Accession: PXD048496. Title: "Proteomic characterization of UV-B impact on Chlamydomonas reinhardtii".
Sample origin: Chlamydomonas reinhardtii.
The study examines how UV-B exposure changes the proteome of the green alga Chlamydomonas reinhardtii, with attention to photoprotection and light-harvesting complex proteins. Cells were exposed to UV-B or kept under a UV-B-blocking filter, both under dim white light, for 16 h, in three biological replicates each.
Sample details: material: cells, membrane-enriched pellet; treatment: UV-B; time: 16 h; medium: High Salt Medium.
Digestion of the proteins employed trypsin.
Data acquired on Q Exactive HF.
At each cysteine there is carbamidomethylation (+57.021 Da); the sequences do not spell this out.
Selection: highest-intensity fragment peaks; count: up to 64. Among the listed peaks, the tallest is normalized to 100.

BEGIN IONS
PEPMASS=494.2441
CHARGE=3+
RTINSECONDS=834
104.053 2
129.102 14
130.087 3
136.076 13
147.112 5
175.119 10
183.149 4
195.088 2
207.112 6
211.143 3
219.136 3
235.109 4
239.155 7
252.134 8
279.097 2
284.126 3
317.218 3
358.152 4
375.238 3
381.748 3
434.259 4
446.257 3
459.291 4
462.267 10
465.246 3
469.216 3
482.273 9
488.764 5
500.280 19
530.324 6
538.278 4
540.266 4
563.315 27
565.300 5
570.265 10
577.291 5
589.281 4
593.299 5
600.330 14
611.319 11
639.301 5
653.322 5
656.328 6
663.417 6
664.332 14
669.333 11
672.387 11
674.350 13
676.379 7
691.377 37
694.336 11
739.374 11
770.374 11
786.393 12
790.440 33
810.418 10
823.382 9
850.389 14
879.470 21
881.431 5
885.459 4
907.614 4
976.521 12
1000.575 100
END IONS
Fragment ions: 104.053: imm(M), 129.102: y_1-H2O, 130.087: y_1-NH3, 147.112: y_1, 317.218: y_3, 446.257: y_4, 482.273: b_5-H2O, 500.280: b_5, 593.299: y_5, 600.330: y_6-CH4SO, 664.332: y_6, 786.393: y_8-CH4SO, 850.389: y_8
Top hit: KNASVMGEAM(ox)EAVK
Conf.: 90%
Alternative assignments: nothing close
Modifications: oxidation on M10; Calculated monoisotopic mass: 1479.7062 Da; Mass error: +2.9 ppm; Explained intensity: 18%; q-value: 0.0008; Protein match: Nucleolar protein 56 (CHLRE_12g525200v5, A0A2K3D4E7); Location: 418-431; Species: Chlamydomonas reinhardtii